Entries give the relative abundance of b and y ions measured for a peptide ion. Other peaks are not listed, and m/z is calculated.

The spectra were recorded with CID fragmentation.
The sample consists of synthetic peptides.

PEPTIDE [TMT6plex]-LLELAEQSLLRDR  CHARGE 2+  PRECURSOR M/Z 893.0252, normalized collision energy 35
805.969 (100) b12 2+; 1610.932 (76) b12; 585.381 (28) b3; 769.502 (20) b5; 898.545 (14) b6; 698.465 (12) b4; 1026.603 (10) b7; 343.254 (9) b1;
456.338 (8) b2; 748.456 (6) b11 2+; 1200.670 (6) y10; 1495.905 (6) b11; 600.838 (4) y10 2+; 721.902 (4) y12 2+; 1339.803 (4) b10; 1113.635 (3) b8;
290.146 (2) y2; 759.447 (2) y6; 1087.585 (2) y9; 1226.719 (2) b9; 1329.712 (2) y11; 1442.796 (2) y12; 1016.548 (1) y8

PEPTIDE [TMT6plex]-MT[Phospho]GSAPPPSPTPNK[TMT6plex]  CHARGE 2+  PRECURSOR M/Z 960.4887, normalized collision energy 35
1163.662 (100) y9; 757.315 (26) b5; 951.421 (25) b7; 1378.753 (19) y12; 686.278 (18) b4; 785.472 (15) y5; 587.371 (13) y3; 1066.609 (11) y8;
1234.699 (10) y10; 542.225 (9) b2; 582.335 (9) y9 2+; 661.369 (7) y11 2+; 376.276 (6) y1; 854.368 (5) b6; 969.557 (5) y7; 599.246 (4) b3;
361.211 (3) b1; 688.419 (3) y4; 490.319 (2) y2; 689.880 (2) y12 2+; 872.504 (2) y6; 1135.506 (2) b9; 485.282 (1) y7 2+; 533.808 (1) y8 2+;
617.853 (1) y10 2+; 1048.474 (1) b8; 1321.731 (1) y11

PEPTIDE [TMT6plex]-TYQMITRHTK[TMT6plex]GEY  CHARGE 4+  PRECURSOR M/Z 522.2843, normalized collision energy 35
667.375 (100) y9 2+; 732.895 (80) y10 2+; 610.833 (72) y8 2+; 635.685 (54) b12 3+; 622.340 (42) b3; 753.380 (25) b4; 494.281 (21) b2; 445.252 (17) y9 3+;
482.258 (17) y6 2+; 488.933 (13) y10 3+; 592.671 (11) b11 3+; 573.664 (10) b10 3+; 560.309 (8) y7 2+; 562.310 (8) b7 2+; 630.840 (7) b8 2+; 331.218 (6) b1;
725.403 (6) y4; 311.124 (4) y2; 407.558 (4) y8 3+; 454.578 (4) b9 3+; 182.081 (3) y1; 585.973 (3) y12 3+; 413.729 (2) y5 2+; 420.896 (2) b8 3+;
531.619 (2) y11 3+; 826.451 (2) y5; 368.145 (1) y3; 796.924 (1) y11 2+; 866.464 (1) b5

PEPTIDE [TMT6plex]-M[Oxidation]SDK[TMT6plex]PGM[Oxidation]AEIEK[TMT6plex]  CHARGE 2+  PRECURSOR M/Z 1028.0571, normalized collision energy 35
738.928 (100) y9 2+; 1476.850 (71) y9; 579.265 (53) b3; 936.522 (28) b4; 1119.592 (28) y8; 376.276 (25) y1; 840.423 (21) b11 2+; 618.402 (14) y3;
1679.839 (14) b11; 818.482 (12) y5; 505.318 (11) y2; 1437.712 (9) b9; 965.518 (8) y6; 1550.796 (7) b10; 377.206 (4) b1; 619.320 (4) b7 2+;
747.445 (4) y4; 775.902 (4) b10 2+; 1237.632 (4) b7; 796.442 (2) y10 2+; 1308.669 (2) b8; 1678.909 (2) y11; 654.838 (1) b8 2+

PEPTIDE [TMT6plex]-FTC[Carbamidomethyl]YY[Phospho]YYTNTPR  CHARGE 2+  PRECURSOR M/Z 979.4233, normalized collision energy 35
1581.608 (100) y11; 1370.537 (80) b7; 377.239 (73) b1; 478.286 (63) b2; 914.437 (60) y7; 751.373 (58) y6; 1207.473 (57) b6; 801.380 (55) b4;
1044.410 (55) b5; 1320.530 (54) y9; 588.310 (50) y5; 638.317 (45) b3; 1585.627 (42) b9; 487.262 (40) y4; 1157.466 (36) y8; 1783.728 (33) b11;
1480.560 (30) y10; 373.219 (29) y3; 376.190 (21) y6 2+; 1686.675 (17) b10; 1471.584 (13) b8; 791.308 (5) y11 2+; 272.172 (4) y2

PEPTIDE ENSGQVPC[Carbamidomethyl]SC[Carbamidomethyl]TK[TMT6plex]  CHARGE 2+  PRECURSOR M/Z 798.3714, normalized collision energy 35
981.469 (100) y6; 615.273 (15) b6; 1080.538 (6) y7; 491.238 (3) y6 2+; 540.773 (3) y7 2+; 637.354 (3) y3; 676.829 (3) y10 2+; 724.386 (3) y4;
477.323 (2) y2; 516.205 (2) b5; 376.276 (1) y1; 633.313 (1) y9 2+; 884.417 (1) y5